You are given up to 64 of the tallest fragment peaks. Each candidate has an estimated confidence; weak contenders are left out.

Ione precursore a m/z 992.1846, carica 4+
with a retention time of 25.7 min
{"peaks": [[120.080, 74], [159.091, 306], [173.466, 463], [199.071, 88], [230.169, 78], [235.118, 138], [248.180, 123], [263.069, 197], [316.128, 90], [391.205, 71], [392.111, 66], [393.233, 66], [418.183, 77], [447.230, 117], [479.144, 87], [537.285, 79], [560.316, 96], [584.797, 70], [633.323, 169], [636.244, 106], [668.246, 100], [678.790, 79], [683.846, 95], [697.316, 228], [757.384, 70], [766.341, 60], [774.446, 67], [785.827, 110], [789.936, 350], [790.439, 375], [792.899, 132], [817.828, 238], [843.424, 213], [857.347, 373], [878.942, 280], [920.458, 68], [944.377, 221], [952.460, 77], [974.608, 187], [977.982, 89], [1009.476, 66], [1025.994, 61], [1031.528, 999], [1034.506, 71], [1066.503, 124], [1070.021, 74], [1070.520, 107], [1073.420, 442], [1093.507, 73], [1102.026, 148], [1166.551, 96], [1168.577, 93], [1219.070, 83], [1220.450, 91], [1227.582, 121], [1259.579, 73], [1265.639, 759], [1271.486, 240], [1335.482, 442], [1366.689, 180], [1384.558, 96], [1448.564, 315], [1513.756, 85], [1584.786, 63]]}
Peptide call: [TMT6plex]-YGSC[Carbamidomethyl]C[Carbamidomethyl]SEM[Oxidation]DIWEANNM[Oxidation]ATAFTPHPC[Carbamidomethyl]TIIGQSR, 0.99
Modified residues: a TMT 6/10/11-plex tag on the N-terminus, carbamidomethylation on C4, carbamidomethylation on C5, oxidation on M8, oxidation on M16 and carbamidomethylation on C25; Formula: C163[13C]4H254N45[15N]O56S5; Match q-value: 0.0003; Protein's organism: Chaetomium thermophilum; Observed mass: 3964.709 Da
Fragment assignments: 447.23 y4; 560.32 y5 +I; 774.45 y7 +TI; 1031.53 y9 +PC[Carbamidomethyl]; 1168.58 y10 +H; 584.80 y10++; 1265.64 y11 +P; 633.32 y11++; 1366.69 y12 +T; 683.85 y12++; 1513.76 y13 +F; 757.38 y13++; 1584.79 y14 +A; 792.90 y14++; 843.42 y15++ +T; 878.94 y16++ +A; 952.46 y17++ +M[Oxidation]; 1009.48 y18++ +N; 1066.50 y19++ +N; 1102.03 y20++ +A; 1166.55 y21++ +E; 1259.58 y22++ +W; 393.23 b1 +[TMT6plex]-Y; 537.29 b3 +GS; 697.32 b4 +C[Carbamidomethyl]; 857.35 b5 +C[Carbamidomethyl]; 944.38 b6 +S; 1073.42 b7 +E; 1220.45 b8 +M[Oxidation]; 1335.48 b9 +D; 1448.56 b10 +I; 920.46 y17-CH4SO++; 1034.51 y19-CH4SO++; 1070.02 y20-CH4SO++; 1093.51 y20-NH3++; 1227.58 y22-CH4SO++; 1271.49 b9-CH4SO; 1384.56 b10-CH4SO; 235.12 internal PH; 263.07 internal M[Oxidation]D; 316.13 internal WE; 392.11 internal EM[Oxidation]D; 479.14 internal SEM[Oxidation]D; 120.08 imm F; 159.09 imm W; 230.17 intact tag; 1070.52 y20-CH4SO++ iso1

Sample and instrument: Sample from Thermochaetoides thermophila. Experimental condition: strain: CGMCC 3.17990; material: mycelium; medium: CCM medium; time: 3 days growth; temperature: 30, 50 and 55 °C mixed in one TMT set; fraction: 4. Digestion enzyme: trypsin. Mass spectrometer Q Exactive Plus, fragmentation HCD.